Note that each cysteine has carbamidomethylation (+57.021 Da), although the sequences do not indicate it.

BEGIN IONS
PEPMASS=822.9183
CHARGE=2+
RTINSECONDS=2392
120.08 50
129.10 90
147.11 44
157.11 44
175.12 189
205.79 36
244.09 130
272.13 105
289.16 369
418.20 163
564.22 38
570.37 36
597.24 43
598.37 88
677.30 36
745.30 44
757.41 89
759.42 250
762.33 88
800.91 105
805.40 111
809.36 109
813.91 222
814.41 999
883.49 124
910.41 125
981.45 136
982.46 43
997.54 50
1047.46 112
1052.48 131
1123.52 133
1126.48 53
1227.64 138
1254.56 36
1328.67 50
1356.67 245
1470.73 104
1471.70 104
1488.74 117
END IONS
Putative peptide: RLSQIGVENTEENR
Probability correct: 0.99
Competing matches: n/a
Calculated mass: 1643.8227 Da
Explained intensity: 68%
Cleavages seen: 7 of 13
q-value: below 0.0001
From protein: Fructose-bisphosphate aldolase C (Aldoc, P05063)
Location: 43-56
Measured neutral mass: 1643.822 Da
Stretches of unproven order: L2-I5, G6-E8, T10-E11
Ion assignments:
y1-18 157.11
y1 175.12
internal EN 244.09
y2-17 272.13
y2 289.16
y3 418.20
a5 570.37
b5 598.37
y6-17 745.30
y6 762.33
precursor-18^2 813.91
precursor-17^2 814.41
b8 883.49
b9 997.54
y9 1047.46
b11 1227.64
a12 1328.67
b12 1356.67
b13 1470.73
y13-17 1471.70
y13 1488.74
Likely co-fragmented peptide: GTSFEAAATSGGSASSEK/2 at m/z 822.87, with y1 147.11, y9 809.36, y10 910.41, y11 981.45, y12 1052.48, y13 1123.52

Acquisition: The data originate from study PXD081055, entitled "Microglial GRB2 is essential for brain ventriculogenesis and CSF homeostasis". The material is from Mus musculus. Recorded for this sample: material: whole brain; genotype: wild type (Grb2 fl/fl control). Protein digestion was performed with trypsin. Instrument: Q Exactive Plus (fragmentation by HCD).